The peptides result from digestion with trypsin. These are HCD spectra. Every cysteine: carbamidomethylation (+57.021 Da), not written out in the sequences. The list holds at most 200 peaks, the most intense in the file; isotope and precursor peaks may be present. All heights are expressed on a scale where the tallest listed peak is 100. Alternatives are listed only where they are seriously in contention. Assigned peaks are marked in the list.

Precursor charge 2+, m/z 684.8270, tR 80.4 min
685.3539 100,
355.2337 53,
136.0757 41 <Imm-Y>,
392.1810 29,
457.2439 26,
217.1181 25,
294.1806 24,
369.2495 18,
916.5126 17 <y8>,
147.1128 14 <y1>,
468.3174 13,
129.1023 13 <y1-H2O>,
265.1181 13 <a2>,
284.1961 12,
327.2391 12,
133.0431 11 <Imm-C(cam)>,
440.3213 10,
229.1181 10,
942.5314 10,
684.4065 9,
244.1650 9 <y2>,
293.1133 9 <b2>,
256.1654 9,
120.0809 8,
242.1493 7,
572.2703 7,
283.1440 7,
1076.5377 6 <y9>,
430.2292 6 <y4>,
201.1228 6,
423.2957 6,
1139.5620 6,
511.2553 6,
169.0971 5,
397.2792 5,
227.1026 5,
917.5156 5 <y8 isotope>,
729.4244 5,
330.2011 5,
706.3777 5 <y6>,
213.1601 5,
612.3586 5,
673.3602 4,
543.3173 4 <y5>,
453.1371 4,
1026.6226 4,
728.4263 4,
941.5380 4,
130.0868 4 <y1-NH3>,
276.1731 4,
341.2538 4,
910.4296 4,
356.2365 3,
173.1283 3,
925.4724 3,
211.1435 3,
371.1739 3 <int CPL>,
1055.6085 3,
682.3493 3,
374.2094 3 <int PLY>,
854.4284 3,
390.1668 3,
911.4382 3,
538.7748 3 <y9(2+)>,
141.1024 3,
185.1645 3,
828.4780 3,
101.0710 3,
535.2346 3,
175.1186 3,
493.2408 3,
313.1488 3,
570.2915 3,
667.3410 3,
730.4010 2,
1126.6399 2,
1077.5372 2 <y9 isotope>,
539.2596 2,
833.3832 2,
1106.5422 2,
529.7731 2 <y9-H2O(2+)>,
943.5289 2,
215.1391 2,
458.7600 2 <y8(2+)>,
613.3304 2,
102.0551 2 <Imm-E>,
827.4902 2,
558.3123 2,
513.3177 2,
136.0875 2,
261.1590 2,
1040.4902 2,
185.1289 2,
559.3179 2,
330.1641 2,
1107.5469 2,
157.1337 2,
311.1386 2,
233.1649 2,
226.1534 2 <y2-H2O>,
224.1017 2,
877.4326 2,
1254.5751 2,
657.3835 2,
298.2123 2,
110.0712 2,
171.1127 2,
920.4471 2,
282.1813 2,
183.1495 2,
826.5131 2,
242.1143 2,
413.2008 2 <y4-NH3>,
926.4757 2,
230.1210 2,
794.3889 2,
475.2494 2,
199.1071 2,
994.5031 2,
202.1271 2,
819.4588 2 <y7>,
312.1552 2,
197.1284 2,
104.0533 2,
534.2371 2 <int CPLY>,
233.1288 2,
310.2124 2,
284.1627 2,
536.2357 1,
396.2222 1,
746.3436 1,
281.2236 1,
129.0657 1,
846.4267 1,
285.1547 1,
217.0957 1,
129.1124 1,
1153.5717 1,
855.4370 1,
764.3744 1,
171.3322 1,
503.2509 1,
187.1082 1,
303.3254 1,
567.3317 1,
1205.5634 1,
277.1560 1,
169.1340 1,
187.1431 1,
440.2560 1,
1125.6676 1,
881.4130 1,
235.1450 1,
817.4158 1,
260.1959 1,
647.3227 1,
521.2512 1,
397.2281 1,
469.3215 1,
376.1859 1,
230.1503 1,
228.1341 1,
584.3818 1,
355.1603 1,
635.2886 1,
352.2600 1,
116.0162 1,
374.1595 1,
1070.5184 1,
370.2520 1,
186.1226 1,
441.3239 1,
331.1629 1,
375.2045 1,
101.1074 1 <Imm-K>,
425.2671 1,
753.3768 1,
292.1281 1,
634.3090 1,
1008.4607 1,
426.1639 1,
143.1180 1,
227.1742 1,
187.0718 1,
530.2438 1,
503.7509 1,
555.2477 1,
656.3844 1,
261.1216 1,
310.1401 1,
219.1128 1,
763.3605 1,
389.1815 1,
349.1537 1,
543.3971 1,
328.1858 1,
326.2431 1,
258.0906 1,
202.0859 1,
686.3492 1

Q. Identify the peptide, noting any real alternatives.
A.
1. YECPLYIGEPK (0.99)
Probably mixed in: GSPAINVAVHVFR [z=2] - y1 175.1186, b3 242.1143, b4 313.1488, y4 558.3123, y5 657.3835, y7 827.4902